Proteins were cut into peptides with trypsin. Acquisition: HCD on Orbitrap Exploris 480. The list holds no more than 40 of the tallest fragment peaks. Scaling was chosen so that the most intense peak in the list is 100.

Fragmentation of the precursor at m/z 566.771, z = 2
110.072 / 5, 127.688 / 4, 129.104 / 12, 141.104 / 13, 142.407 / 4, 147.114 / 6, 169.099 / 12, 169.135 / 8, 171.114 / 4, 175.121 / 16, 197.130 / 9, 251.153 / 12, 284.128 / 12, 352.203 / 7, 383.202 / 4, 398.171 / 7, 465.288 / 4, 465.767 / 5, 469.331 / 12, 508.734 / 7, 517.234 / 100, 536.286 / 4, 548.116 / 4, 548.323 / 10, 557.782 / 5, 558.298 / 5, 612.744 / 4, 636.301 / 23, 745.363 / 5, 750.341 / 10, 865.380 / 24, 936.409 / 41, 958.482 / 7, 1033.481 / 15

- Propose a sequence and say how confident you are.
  {"VPADNPNYDK": "99%"}

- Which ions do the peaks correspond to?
  129.104 = y1-H2O | 141.104 = int. PA-CO | 147.114 = y1 | 169.099 = int. PA | 169.135 = a2 | 197.130 = b2 | 398.171 = int. PADN | 517.234 = y9^2 | 636.301 = y5 | 750.341 = y6 | 865.380 = y7 | 936.409 = y8

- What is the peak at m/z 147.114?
  That's y1 at m/z 147.114, in other words the last residue (K), charge 1+.